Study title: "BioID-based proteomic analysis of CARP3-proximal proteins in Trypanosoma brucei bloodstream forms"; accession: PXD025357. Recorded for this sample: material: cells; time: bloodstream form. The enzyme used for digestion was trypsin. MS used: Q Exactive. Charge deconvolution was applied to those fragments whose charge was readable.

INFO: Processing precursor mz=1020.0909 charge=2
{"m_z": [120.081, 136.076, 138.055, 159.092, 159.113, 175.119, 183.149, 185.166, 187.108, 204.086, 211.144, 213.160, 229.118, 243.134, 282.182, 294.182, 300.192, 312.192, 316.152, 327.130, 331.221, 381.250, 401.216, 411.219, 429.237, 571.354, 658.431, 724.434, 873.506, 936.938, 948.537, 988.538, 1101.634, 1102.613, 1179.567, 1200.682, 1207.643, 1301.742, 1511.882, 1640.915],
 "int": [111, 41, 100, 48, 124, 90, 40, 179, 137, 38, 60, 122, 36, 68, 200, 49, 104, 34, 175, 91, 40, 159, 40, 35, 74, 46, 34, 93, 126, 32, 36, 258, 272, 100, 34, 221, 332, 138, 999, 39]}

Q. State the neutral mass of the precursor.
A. Evaluating 2 × (m/z − 1.00728) gives 2038.167 Da.

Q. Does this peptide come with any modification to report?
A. None.

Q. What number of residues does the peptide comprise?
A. 19 residues in total.

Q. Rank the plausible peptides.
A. LVSVEPLTVLDTNSALLVR (secure)

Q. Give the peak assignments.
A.
1511.882 y14
1101.634 y10
988.538 y9
1200.682 y11
282.182 b3-18
185.166 a2
316.152 SVE internal
381.250 b4-18
1301.742 y12
187.108 VS internal
873.506 y8
159.113 VS-28 internal
213.160 b2
300.192 b3
175.119 y1
429.237 TVLD internal
211.144 PL internal
294.182 PLT-18 internal
183.149 PL-28 internal
1640.915 y15
229.118 VE internal
312.192 PLT internal
658.431 y6

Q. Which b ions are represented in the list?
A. b2 and b3.

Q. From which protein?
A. Major vault protein, putative (Tb10.70.0520, Q38AX5), residues 109 to 127.

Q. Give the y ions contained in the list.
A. y1, y6, y8, y9, y10, y11, y12, y14 and y15.

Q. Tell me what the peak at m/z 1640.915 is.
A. The ion y15 accounts for m/z 1640.915: the last 15 residues (EPLTVLDTNSALLVR), charge 1+.